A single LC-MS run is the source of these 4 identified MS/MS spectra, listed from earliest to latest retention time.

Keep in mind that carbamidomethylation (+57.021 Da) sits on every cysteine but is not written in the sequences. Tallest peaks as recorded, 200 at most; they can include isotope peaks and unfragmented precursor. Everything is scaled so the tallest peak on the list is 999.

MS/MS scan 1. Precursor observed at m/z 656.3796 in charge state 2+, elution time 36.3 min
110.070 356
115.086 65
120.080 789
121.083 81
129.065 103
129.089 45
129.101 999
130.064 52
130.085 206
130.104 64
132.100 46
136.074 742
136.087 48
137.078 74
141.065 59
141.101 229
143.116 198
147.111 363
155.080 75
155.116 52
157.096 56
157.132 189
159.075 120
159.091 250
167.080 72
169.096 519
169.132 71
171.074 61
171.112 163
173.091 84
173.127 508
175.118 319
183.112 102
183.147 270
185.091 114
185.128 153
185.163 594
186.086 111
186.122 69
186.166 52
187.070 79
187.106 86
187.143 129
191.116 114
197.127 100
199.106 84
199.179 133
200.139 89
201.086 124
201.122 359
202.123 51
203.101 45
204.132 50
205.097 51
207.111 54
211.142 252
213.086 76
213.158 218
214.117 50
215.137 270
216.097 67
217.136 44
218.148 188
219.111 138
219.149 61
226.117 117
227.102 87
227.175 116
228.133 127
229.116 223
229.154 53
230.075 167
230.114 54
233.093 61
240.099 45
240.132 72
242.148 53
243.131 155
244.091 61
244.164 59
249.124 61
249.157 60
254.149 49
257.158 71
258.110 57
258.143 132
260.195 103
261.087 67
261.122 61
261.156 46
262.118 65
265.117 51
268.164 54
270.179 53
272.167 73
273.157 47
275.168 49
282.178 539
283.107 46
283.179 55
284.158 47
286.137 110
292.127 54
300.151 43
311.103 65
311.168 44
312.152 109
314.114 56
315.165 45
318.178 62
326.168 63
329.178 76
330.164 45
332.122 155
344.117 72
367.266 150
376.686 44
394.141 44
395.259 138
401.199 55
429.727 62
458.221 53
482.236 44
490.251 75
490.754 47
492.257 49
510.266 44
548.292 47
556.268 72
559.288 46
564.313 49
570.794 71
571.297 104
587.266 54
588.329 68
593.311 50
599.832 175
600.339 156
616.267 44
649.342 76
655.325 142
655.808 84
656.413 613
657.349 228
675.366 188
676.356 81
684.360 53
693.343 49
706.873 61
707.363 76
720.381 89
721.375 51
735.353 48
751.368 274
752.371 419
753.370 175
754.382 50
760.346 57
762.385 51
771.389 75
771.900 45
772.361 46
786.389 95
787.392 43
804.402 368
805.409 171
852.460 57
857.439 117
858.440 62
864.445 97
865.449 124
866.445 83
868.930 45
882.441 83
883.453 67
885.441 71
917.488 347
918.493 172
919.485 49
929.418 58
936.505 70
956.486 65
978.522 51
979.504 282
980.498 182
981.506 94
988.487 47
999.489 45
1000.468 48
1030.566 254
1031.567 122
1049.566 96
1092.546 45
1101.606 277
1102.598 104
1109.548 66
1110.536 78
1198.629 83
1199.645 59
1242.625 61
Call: IPALIESGALEAK
ID confidence: almost certain
Chemical formula: C59H102N14O19
Monoisotopic mass: 1310.7446 Da
Intensity explained: 26%
Fragment assignments: 129.101 -> y1-H2O, 130.085 -> y1-NH3, 130.104 -> y1-H2O isotope, 147.111 -> y1, 183.147 -> a2, 200.139 -> y2-H2O, 201.122 -> y2-NH3, 202.123 -> y2-NH3 isotope, 211.142 -> b2, 216.097 -> int SGA, 218.148 -> y2, 219.149 -> y2 isotope, 242.148 -> int GAL, 282.178 -> b3, 283.179 -> b3 isotope, 329.178 -> y3-H2O, 330.164 -> y3-NH3, 367.266 -> a4, 395.259 -> b4, 588.329 -> y6, 599.832 -> y12 2+, 600.339 -> y12 2+ isotope, 675.366 -> y7, 786.389 -> y8-H2O, 787.392 -> y8-H2O isotope, 804.402 -> y8, 805.409 -> y8 isotope, 917.488 -> y9, 918.493 -> y9 isotope, 1030.566 -> y10, 1031.567 -> y10 isotope, 1101.606 -> y11

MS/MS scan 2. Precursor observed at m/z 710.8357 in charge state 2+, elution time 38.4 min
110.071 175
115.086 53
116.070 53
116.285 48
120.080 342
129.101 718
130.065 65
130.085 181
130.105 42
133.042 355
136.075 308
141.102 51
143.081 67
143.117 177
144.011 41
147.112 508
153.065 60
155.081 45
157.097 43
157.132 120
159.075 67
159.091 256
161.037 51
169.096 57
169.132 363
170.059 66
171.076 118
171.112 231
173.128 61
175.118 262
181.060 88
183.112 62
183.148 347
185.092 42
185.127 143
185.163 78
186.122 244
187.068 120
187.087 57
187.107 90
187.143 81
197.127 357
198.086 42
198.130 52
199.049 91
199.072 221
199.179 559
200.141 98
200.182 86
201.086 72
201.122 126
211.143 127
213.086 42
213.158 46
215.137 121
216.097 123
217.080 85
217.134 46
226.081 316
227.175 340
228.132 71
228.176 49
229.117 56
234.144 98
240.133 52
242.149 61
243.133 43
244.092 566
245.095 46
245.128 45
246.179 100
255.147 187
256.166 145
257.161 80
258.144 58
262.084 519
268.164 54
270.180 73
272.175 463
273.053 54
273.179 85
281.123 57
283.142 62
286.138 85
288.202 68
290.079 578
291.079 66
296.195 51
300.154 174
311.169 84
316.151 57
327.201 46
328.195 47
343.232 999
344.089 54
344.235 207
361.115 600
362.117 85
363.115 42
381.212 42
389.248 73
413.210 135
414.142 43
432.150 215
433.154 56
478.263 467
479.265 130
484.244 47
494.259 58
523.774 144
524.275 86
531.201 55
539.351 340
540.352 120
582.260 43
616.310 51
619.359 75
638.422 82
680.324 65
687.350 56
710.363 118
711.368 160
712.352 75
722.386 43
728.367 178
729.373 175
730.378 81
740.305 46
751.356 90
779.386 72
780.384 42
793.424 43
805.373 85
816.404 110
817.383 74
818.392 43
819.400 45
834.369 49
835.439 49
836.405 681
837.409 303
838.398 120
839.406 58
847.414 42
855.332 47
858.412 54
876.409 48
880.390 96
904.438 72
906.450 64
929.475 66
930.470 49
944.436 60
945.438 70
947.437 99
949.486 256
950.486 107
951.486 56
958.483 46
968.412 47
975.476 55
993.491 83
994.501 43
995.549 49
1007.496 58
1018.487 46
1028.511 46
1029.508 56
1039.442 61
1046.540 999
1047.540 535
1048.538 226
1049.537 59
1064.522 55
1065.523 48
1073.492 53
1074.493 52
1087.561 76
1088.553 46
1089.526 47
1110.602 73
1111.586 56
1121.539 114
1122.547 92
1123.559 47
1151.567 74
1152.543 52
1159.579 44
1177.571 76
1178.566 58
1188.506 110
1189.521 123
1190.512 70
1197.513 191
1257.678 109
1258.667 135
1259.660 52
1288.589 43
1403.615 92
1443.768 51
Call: ENMPIGCMVTLR
ID confidence: highly likely
Chemical formula: C58H101N17O18S3
Monoisotopic mass: 1419.6673 Da
Intensity explained: 22%
Fragment assignments: 133.042 -> imm(C(cam)), 175.118 -> y1, 216.097 -> a2, 226.081 -> b2-H2O, 244.092 -> b2, 245.095 -> b2 isotope, 288.202 -> y2, 389.248 -> y3, 523.774 -> y9 2+, 524.275 -> y9 2+ isotope, 619.359 -> y5, 779.386 -> y6, 780.384 -> y6 isotope, 836.405 -> y7, 837.409 -> y7 isotope, 949.486 -> y8, 950.486 -> y8 isotope, 951.486 -> y8 2nd isotope, 1028.511 -> y9-H2O, 1029.508 -> y9-NH3, 1046.540 -> y9, 1047.540 -> y9 isotope, 1048.538 -> y9 2nd isotope, 1049.537 -> y9 3rd isotope, 1159.579 -> y10-H2O, 1177.571 -> y10, 1178.566 -> y10 isotope
Another precursor seems to contribute: WINTDAEIPFSK (2+, m/z 710.86): 147.112 -> y1, 234.144 -> y2, 381.212 -> y3, 478.263 -> y4, 906.450 -> y8, 1007.496 -> y9, 1121.539 -> y10

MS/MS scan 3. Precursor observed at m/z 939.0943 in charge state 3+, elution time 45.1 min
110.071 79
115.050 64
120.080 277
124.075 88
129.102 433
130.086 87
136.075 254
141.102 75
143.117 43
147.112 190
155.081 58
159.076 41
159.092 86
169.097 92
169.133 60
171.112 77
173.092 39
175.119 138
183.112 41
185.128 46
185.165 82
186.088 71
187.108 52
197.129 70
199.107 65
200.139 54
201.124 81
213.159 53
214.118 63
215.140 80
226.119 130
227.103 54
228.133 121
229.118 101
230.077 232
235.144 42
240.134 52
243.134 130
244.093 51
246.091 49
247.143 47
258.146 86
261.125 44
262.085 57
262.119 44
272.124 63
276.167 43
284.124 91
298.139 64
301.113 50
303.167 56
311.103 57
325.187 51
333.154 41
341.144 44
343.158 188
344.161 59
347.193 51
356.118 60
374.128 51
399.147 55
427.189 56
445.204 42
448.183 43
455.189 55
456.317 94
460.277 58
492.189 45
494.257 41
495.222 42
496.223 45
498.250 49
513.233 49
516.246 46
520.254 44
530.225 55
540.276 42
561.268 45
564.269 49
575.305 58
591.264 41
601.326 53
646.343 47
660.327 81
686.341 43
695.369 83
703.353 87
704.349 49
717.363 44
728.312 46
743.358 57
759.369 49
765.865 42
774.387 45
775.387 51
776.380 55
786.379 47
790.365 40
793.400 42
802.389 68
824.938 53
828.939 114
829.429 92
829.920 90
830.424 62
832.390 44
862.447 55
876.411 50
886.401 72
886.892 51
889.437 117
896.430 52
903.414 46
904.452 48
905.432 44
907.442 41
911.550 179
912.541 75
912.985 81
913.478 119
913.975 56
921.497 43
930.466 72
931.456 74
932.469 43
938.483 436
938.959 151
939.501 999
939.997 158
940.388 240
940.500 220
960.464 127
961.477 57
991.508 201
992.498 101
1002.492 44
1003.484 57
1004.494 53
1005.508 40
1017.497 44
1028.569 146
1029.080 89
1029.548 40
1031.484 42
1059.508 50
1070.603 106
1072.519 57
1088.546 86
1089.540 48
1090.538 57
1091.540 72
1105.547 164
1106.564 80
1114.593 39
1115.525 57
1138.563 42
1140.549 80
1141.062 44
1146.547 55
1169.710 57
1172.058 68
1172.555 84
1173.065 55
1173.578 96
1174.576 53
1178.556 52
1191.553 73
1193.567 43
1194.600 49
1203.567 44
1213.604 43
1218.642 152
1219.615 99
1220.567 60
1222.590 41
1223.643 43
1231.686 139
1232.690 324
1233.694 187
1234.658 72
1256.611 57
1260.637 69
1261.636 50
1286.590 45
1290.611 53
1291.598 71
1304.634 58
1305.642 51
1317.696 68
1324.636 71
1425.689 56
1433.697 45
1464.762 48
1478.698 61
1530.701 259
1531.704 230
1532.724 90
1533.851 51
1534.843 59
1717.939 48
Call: GGDGSVYM[+15.9949]LNFKPETDQAWQDLAEK
ID confidence: highly likely
Chemical formula: C123H183N31O43S
Monoisotopic mass: 2814.2807 Da
Intensity explained: 23%
Fragment assignments: 115.050 -> b2, 120.080 -> imm(F), 129.102 -> y1-H2O, 130.086 -> y1-NH3, 136.075 -> imm(Y), 147.112 -> y1, 159.092 -> imm(W), 230.077 -> b3, 258.146 -> y2-H2O, 347.193 -> y3, 356.118 -> b5-H2O, 374.128 -> b5, 455.189 -> b6-H2O, 460.277 -> y4, 575.305 -> y5, 686.341 -> y6-NH3, 703.353 -> y6, 765.865 -> y13 2+, 829.920 -> y14 2+, 830.424 -> y14 2+ isotope, 889.437 -> y7, 960.464 -> y8, 1088.546 -> y9, 1089.540 -> y9 isotope, 1090.538 -> y18 2+, 1172.058 -> y19 2+, 1172.555 -> y19 2+ isotope, 1173.065 -> y19 2+ 2nd isotope, 1203.567 -> y10, 1256.611 -> y21-NH3 2+, 1286.590 -> y11-H2O, 1304.634 -> y11, 1305.642 -> y11 isotope, 1530.701 -> y13, 1531.704 -> y13 isotope

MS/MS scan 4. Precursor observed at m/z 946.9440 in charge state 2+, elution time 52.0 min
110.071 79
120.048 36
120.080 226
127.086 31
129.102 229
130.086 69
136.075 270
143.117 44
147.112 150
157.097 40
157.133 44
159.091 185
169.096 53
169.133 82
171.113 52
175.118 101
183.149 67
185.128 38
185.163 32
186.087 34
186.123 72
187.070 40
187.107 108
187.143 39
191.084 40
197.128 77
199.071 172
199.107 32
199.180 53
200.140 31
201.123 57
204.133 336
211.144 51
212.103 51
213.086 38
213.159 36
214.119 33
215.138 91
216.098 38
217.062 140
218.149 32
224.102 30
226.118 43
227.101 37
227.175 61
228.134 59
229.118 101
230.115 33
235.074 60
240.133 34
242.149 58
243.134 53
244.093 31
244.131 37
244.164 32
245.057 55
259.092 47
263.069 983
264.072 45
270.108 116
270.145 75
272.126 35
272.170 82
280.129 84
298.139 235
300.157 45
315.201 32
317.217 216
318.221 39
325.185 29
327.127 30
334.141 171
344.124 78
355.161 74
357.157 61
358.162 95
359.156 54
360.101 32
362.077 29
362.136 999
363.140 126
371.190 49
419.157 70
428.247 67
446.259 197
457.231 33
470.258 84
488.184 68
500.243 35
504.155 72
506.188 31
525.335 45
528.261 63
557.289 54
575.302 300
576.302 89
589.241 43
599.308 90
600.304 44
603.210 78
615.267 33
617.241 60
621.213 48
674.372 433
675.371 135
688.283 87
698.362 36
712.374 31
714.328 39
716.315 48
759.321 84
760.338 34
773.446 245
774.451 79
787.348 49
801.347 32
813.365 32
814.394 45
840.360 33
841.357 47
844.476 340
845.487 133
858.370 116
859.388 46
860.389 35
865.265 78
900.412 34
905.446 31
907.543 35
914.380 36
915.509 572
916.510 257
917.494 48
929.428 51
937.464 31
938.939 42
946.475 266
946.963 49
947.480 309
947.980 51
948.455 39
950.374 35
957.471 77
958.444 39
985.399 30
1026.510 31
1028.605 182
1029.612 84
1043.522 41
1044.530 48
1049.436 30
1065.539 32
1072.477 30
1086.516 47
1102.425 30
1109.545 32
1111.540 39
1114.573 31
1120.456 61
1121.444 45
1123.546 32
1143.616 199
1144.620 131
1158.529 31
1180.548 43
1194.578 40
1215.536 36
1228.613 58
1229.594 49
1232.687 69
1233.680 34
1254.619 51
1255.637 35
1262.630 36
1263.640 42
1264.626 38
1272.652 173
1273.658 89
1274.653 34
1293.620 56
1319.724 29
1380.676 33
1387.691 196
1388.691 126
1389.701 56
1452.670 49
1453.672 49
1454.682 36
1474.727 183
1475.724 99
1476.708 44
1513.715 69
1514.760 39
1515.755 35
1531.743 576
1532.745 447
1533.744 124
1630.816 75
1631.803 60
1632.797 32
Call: M[+15.9949]DVGSDEDIAAVVEELGK
ID confidence: almost certain
Chemical formula: C78H129N19O33S
Monoisotopic mass: 1891.8721 Da
Intensity explained: 61%
Fragment assignments: 120.048 -> a1, 129.102 -> y1-H2O, 130.086 -> y1-NH3, 143.117 -> int AV-CO, 147.112 -> y1, 157.097 -> int VG, 157.133 -> int IA-CO, 171.113 -> int AV, 185.128 -> int IA, 186.123 -> y2-H2O, 187.107 -> y2-NH3, 199.071 -> b2-CH4SO, 201.123 -> int DI-CO, 204.133 -> y2, 215.138 -> int EL-CO, 229.118 -> int DI, 235.074 -> a2, 242.149 -> int AAV, 243.134 -> int EL, 245.057 -> b2-H2O, 259.092 -> int EE, 263.069 -> b2, 264.072 -> b2 isotope, 298.139 -> b3-CH4SO, 300.157 -> int DIA, 317.217 -> y3, 318.221 -> y3 isotope, 334.141 -> a3, 344.124 -> b3-H2O, 355.161 -> b4-CH4SO, 358.162 -> int EDI, 359.156 -> int DVGS, 360.101 -> int DED, 362.136 -> b3, 363.140 -> b3 isotope, 371.190 -> int DIAA, 419.157 -> b4, 428.247 -> y4-H2O, 446.259 -> y4, 457.231 -> int VVEE, 488.184 -> b5-H2O, 506.188 -> b5, 557.289 -> y5-H2O, 575.302 -> y5, 576.302 -> y5 isotope, 603.210 -> b6-H2O, 621.213 -> b6, 674.372 -> y6, 675.371 -> y6 isotope, 773.446 -> y7, 774.451 -> y7 isotope, 844.476 -> y8, 915.509 -> y9, 916.510 -> y9 isotope, 1028.605 -> y10, 1029.612 -> y10 isotope, 1102.425 -> b11-H2O, 1120.456 -> b11, 1143.616 -> y11, 1144.620 -> y11 isotope, 1272.652 -> y12, 1273.658 -> y12 isotope, 1274.653 -> y12 2nd isotope, 1387.691 -> y13, 1388.691 -> y13 isotope, 1389.701 -> y13 2nd isotope, 1474.727 -> y14, 1475.724 -> y14 isotope, 1513.715 -> y15-H2O, 1531.743 -> y15, 1532.745 -> y15 isotope, 1533.744 -> y15 2nd isotope, 1630.816 -> y16

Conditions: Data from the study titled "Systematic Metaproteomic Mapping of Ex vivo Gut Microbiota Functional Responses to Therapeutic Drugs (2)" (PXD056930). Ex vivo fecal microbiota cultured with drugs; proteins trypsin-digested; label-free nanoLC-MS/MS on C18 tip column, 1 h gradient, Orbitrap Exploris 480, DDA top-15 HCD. Sample details: organism: human gut metagenome; material: feces (ex vivo cultured gut microbiota). Enzyme used for proteolysis: trypsin. Instrument used: Orbitrap Exploris 480. Fragmentation used: HCD.